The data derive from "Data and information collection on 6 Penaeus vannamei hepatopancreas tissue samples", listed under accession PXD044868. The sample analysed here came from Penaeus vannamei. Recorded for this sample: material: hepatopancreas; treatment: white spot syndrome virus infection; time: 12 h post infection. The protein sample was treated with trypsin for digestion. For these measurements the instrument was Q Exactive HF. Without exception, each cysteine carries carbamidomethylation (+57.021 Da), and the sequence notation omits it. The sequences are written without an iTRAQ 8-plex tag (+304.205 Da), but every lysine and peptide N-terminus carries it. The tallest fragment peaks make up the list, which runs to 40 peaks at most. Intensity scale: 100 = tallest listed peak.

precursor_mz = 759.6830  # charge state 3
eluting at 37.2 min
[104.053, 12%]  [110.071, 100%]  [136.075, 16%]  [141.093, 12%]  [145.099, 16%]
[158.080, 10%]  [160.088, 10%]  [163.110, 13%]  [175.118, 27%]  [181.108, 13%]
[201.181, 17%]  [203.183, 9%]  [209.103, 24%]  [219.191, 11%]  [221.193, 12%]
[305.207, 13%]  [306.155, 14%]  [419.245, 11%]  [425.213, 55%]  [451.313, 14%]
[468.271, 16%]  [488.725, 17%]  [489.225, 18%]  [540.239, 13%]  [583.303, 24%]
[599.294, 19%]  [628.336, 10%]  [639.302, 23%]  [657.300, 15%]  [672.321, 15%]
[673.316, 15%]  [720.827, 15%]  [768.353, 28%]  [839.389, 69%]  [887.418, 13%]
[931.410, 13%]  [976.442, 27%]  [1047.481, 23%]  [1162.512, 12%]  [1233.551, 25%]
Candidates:
* YDM[+15.9949]SNIADAHAEVDYSR (confidence 0.99)
Molecular formula: C89[13C]7H145N26[15N]O35S; Matched intensity: 68%; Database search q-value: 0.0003; Taxon: Penaeus vannamei
Peak identities:
m/z 104.053: immonium M
m/z 110.071: immonium H
m/z 136.075: immonium Y
m/z 175.118: y1
m/z 181.108: int. AH-CO
m/z 209.103: int. AH
m/z 425.213: y3
m/z 468.271: b1
m/z 488.725: y8++
m/z 489.225: y8++ isotope
m/z 540.239: y4
m/z 583.303: b2
m/z 639.302: y5
m/z 768.353: y6
m/z 839.389: y7
m/z 931.410: b5
m/z 976.442: y8
m/z 1047.481: y9
m/z 1162.512: y10
m/z 1233.551: y11